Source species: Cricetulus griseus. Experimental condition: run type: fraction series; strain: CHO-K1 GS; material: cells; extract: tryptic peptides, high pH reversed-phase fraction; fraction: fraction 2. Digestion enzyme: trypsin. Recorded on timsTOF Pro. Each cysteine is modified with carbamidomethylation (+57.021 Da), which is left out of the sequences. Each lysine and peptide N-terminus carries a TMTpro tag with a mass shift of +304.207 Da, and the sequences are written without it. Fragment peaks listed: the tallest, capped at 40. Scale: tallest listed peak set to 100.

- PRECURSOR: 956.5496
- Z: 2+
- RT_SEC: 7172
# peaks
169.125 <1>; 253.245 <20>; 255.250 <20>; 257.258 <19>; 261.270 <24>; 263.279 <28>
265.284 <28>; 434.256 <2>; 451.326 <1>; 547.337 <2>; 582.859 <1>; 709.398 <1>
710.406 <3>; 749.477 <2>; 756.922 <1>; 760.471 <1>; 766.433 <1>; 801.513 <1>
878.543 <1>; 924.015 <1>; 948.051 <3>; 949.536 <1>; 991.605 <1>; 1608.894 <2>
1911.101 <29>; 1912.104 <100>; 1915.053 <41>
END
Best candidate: ELYPNLEGQLK
Certainty: highly likely
Modifications: only the fixed ones; Theoretical neutral mass: 1911.0963 Da; Explained intensity: 34%; Bond coverage: 7 of 10; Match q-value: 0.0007; Neutral mass: 1911.085 Da
Ions assigned: 434.256 = b(1) | 451.326 = y(1) | 547.337 = b(2) | 710.406 = b(3) | 749.477 = y(4) | 878.543 = y(5) | 948.051 = p-NH3++ | 991.605 = y(6) | 1912.104 = p